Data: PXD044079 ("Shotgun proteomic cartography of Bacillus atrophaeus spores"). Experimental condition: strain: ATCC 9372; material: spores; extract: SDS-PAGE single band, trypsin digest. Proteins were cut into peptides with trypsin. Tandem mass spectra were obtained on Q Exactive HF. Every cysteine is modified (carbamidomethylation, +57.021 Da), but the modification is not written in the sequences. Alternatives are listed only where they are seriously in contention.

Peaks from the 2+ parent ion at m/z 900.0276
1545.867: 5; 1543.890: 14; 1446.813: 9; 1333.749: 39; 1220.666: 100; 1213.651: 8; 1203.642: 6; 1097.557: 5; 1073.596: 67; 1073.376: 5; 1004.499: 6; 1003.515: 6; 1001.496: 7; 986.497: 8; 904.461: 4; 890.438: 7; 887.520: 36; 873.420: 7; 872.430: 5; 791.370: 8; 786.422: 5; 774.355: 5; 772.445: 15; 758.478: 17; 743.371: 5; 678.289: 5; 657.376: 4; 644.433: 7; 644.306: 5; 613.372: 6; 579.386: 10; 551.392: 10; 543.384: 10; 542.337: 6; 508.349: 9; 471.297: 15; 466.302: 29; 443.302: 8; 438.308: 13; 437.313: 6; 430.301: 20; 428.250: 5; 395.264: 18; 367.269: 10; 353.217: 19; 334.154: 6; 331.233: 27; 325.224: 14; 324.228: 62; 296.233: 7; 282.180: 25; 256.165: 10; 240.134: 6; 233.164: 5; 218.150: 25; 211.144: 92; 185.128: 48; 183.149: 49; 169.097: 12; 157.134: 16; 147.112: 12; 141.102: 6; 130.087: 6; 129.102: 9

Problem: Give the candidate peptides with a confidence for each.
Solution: LAAPLIFWENTLVIAK (0.99)

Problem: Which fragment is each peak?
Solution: 1220.666 [y10+], 211.144 [internal PL], 1073.596 [y9+], 324.228 [internal PLI], 183.149 [internal PL-CO], 185.128 [b2+], 1333.749 [y11+], 887.520 [y8+], 466.302 [b5+], 331.233 [y3+], 282.180 [internal APL], 218.150 [y2+], 430.301 [y4+], 353.217 [b4+], 395.264 [internal APLI], 758.478 [y7+], 157.134 [a2+], 772.445 [y13++], 471.297 [internal PLIF], 325.224 [a4+], 1543.890 [y13+], 438.308 [a5+], 147.112 [y1+], 169.097 [internal AP], 579.386 [b6+], 256.165 [b3+], 543.384 [y5+], 551.392 [a6+], 129.102 [y1-H2O+], 644.433 [y6+], 1203.642 [y10-NH3+], 141.102 [internal AP-CO], 130.087 [y1-NH3+], 240.134 [internal AAP], 334.154 [internal FW], 428.250 [internal NTLV], 786.422 [internal PLIFWE], 657.376 [internal PLIFW]

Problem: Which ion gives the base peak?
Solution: The ion y10+ gives the peak at m/z 1220.666; it corresponds to the last 10 residues (FWENTLVIAK), charge 1+.

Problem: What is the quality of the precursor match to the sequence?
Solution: Compared with the calculated m/z (900.0269), the error amounts to +0.8 ppm.

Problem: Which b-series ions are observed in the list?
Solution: b2, b3, b4, b5 and b6.